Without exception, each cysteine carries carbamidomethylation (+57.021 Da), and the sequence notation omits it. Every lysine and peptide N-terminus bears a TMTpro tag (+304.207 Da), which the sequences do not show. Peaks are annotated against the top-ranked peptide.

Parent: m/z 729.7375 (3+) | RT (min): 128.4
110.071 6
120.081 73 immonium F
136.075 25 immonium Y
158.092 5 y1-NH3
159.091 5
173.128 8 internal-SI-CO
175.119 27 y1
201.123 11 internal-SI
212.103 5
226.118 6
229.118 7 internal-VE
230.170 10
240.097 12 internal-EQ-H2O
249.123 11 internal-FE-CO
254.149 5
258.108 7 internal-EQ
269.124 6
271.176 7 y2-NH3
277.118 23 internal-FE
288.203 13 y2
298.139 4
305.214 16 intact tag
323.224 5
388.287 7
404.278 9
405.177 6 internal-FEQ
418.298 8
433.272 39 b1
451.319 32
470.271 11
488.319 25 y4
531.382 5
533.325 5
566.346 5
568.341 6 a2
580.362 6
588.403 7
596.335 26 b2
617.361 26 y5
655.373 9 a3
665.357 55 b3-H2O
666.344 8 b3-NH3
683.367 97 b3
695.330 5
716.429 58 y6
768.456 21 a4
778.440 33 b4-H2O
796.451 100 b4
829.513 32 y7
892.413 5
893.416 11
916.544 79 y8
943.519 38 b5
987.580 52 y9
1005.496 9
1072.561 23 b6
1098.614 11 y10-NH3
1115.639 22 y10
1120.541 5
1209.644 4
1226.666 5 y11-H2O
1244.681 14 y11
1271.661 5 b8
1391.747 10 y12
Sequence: QYSIFEQASIVESLLR (99%)
Modifications: only the fixed ones
Theoretical neutral mass: 2186.1908 Da
Mass error: -0.0 ppm
Source protein: Mesoderm-specific transcript protein (Mest, Q07646)
Position in protein: 117-132
Order not fixed by the main ion series: S13-L14

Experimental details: Biological source: Mus musculus. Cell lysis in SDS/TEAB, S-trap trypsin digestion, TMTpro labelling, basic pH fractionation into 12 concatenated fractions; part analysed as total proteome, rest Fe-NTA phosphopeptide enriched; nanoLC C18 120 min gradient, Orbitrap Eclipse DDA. Experimental condition: material: chondrocytes; extract: total protein (unenriched); fraction: 02. The proteins had been digested by trypsin.